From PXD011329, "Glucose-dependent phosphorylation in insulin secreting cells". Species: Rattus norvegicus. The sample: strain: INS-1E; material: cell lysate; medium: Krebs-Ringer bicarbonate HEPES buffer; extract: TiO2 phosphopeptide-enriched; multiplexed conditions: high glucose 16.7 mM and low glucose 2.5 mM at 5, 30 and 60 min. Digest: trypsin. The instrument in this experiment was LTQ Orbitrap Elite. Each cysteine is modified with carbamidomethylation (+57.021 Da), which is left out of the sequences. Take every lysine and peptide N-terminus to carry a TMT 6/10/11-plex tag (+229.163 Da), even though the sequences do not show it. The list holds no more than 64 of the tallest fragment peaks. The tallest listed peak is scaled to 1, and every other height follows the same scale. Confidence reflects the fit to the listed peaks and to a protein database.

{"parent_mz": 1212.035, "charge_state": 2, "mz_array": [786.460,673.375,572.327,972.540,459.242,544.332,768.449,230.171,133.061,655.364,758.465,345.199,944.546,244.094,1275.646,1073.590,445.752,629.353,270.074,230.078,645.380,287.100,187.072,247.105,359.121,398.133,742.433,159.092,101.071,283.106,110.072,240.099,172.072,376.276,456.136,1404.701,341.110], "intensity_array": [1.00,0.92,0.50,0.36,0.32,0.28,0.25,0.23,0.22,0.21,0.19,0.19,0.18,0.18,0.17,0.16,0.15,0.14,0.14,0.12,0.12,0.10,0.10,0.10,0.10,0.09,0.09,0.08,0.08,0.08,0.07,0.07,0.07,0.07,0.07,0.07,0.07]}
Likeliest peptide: DNLTLWTSDQQDDDGGEGNN
Assignment confidence: 0.99
Mods: only the fixed ones
Elemental formula: C95[13C]4H148N27[15N]O43
Matched intensity: 85%
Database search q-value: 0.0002
From protein: 14-3-3 protein gamma (Ywhag, P61983)
Residues: 228-247
Organism: Rattus norvegicus
Precursor neutral mass: 2422.055 Da
Residues whose order the peaks leave open: S8-D9, Q10-G18
Assigned peaks: y1 at 133.06; y2 at 247.11; b1 at 345.20; b2 at 459.24; b3 at 572.33; b4 at 673.38; b5 at 786.46; b6 at 972.54; b7 at 1073.59; b9 at 1275.65; y2-NH3 at 230.08; y3-NH3 at 287.10; b4-H2O at 655.36; b5-H2O at 768.45; a3 at 544.33; a4 at 645.38; a5 at 758.47; a6 at 944.55; internal GN at 172.07; internal GE at 187.07; internal DQ at 244.09; internal QDD at 359.12; Q immonium at 101.07; W immonium at 159.09; whole tag at 230.17